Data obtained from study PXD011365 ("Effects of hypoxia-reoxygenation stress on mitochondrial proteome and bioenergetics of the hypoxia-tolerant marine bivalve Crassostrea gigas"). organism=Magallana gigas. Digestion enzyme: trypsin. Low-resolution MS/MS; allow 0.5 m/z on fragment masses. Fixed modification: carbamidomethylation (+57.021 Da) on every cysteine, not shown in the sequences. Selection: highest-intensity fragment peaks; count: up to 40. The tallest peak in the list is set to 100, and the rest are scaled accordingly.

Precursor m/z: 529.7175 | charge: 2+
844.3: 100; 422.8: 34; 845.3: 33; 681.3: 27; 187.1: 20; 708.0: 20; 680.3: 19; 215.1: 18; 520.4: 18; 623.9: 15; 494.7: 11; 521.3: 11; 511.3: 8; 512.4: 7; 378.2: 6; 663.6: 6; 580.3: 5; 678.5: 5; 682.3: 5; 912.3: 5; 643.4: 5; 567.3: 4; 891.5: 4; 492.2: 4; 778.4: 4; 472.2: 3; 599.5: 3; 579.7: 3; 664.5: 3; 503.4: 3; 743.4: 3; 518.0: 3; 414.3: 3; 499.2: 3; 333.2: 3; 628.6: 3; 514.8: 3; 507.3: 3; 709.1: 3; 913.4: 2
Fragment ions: y4+ at 567.3, y5+ +N at 681.3, y6+ +Y at 844.3, y6++ at 422.8, y7++ +V at 472.2, b2+ +DV at 215.1, b3+ +Y at 378.2, b4+ +N at 492.2, b7+ +CME at 912.3, a2+ at 187.1, y5+ M+1 at 682.3, y6+ M+1 at 845.3, b7+ M+1 at 913.4
Putative peptide: DVYNCMEK
Reliability: 99%
Modifications: only the fixed ones | Chemical formula: C43H67N11O16S2 | Theoretical neutral mass: 1057.4209 Da | Matched intensity: 60% | Bond coverage: 5 of 7 | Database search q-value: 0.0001 | Residues whose order the peaks leave open: C5-E7